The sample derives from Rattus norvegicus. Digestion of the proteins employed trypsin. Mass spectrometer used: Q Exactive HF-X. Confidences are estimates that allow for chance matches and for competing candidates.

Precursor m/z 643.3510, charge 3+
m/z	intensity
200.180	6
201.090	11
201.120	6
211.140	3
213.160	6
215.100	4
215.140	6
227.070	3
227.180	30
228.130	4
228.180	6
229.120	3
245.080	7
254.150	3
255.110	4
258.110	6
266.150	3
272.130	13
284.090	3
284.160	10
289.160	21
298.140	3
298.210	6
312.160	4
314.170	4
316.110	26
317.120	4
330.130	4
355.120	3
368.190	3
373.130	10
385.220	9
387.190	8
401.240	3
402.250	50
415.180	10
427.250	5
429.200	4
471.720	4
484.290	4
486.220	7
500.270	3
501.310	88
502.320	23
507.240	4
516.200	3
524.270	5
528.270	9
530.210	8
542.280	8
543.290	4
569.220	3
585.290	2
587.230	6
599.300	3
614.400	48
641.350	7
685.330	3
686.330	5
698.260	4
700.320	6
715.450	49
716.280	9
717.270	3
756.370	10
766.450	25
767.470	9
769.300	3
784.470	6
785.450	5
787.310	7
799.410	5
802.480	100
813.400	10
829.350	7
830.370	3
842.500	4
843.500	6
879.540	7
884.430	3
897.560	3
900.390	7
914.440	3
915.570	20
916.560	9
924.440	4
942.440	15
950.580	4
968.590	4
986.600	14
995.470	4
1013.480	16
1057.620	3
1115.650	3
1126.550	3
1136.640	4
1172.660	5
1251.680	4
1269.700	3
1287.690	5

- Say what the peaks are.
  802.480 = y7; 501.310 = y4; 402.250 = y3; 715.450 = y6; 614.400 = y5; 289.160 = y2; 915.570 = y8; 1013.480 = b10; 942.440 = b9; 986.600 = y9; 272.130 = y2-NH3; 415.180 = int AEDV; 756.370 = b7; 813.400 = b8; 385.220 = y3-NH3; 542.280 = b5; 641.350 = b6; 298.210 = b3; 215.140 = int TL; 258.110 = int GEA; 213.160 = int LV; 784.470 = y7-H2O; 785.450 = y7-NH3; 1287.690 = y12; 1172.660 = y11; 524.270 = b5-H2O; 427.250 = b4; 484.290 = y4-NH3; 330.130 = int DVD; 968.590 = y9-H2O; 314.170 = int IAE; 429.200 = int IAED; 995.470 = b10-H2O; 924.440 = b9-H2O; 1269.700 = y12-H2O; 1126.550 = b11; 401.240 = int STLV; 1115.650 = y10; 914.440 = a9; 897.560 = y8-H2O

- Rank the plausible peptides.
  IIAEDVDGEALSTLVLNR [0.99]